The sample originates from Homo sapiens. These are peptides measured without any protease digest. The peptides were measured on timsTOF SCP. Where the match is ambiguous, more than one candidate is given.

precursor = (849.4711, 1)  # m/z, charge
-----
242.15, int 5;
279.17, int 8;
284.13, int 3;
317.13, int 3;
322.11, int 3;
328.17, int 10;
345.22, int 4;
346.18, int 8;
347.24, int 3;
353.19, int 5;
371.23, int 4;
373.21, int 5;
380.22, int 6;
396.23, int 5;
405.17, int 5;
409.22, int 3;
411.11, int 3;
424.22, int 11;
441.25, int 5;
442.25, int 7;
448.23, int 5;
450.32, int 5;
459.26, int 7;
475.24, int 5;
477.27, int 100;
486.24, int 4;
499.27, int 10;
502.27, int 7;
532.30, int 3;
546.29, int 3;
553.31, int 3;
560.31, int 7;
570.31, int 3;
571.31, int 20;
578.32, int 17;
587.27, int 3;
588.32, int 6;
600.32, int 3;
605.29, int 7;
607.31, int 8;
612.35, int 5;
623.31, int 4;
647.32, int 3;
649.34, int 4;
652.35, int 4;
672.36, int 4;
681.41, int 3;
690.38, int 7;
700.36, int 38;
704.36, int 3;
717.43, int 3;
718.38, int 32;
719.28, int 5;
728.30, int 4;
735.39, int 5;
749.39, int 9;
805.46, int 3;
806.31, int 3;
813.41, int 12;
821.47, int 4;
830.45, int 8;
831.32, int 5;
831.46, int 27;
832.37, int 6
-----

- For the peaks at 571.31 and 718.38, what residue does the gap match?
  Subtraction gives 147.07, which matches the residue mass of phenylalanine (F) (147.07).

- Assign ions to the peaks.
  y2 +FL 279.17
y3 +T 380.22
y4 +P 477.27
y5 +T 578.32
b4 373.21
b6 +PT 571.31
b7 +F 718.38
y4-H2O 459.26
y5-H2O 560.31
b7-H2O 700.36
a4 345.22
a7 690.38
precursor-H2O 831.46
int PTF-H2O 328.17
int PTF 346.18

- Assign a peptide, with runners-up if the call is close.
  ISATPTFL - 99%

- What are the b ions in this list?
  b4, b6 and b7.